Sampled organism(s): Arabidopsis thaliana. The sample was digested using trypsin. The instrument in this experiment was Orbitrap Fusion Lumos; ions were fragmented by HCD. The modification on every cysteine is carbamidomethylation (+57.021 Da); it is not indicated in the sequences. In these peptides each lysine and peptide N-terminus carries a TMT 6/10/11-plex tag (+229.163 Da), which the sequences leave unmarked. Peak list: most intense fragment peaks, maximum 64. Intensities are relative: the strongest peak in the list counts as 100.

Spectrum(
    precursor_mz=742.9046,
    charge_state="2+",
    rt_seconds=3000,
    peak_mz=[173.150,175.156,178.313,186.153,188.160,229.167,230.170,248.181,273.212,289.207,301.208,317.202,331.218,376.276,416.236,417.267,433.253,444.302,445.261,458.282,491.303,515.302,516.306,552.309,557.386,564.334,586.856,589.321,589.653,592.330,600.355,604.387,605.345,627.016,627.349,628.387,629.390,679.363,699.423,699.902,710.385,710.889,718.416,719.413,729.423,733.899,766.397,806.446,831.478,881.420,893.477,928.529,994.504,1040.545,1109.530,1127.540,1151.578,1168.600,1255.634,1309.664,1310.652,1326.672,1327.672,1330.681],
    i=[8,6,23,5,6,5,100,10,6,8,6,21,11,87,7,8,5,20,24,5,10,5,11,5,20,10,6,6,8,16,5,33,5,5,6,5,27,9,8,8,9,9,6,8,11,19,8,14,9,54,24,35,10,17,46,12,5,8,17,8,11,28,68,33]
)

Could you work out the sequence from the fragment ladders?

The precursor's neutral mass is 1483.795 Da, given m/z 742.9046 and charge 2+.

The y-ion series, read from the C-terminus, with a start of 19.018 (water plus a proton):
y1 376.276: +357.258 = K(+229.16)
y2 491.303: +115.027 = D
y3 604.387: +113.084 = L/I
y4 719.413: +115.026 = D
y5 806.446: +87.033 = S
y6 893.477: +87.031 = S
y7 1040.545: +147.068 = F
y8 1168.600: +128.055 = Q
The gap from the last y ion to the whole peptide (MH+) is 316.20, which corresponds to S with the terminal +229.16

b-ion series, N-terminus onward, starting at 1.007 (a proton):
b1 317.202: +316.195 = S with the terminal +229.16
b2 445.261: +128.059 = Q
b3 592.330: +147.069 = F
b4 679.363: +87.033 = S
b5 766.397: +87.034 = S
b6 881.420: +115.023 = D
b7 994.504: +113.084 = L/I
b8 1109.530: +115.026 = D
Subtracting water and the last b ion from MH+: 357.26 = K(+229.16)

The peptide that matches is SQFSSDLDK, with a calculated mass of 1483.792 Da. Note that the steps do not separate L from I.

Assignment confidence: 99%
Fragment ions:
m/z 230.17: cleaved tag
m/z 376.28: y1
m/z 881.42: b6
m/z 1109.53: b8
m/z 604.39: y3
m/z 445.26: b2
m/z 893.48: y6
m/z 317.20: b1
m/z 733.90: p-H2O²⁺
m/z 1040.55: y7
m/z 592.33: b3
m/z 806.45: y5
m/z 564.33: a3
m/z 994.50: b7
m/z 491.30: y2
m/z 679.36: b4
m/z 766.40: b5
m/z 719.41: y4
m/z 1168.60: y8
m/z 417.27: a2
m/z 289.21: a1
m/z 1151.58: y8-NH3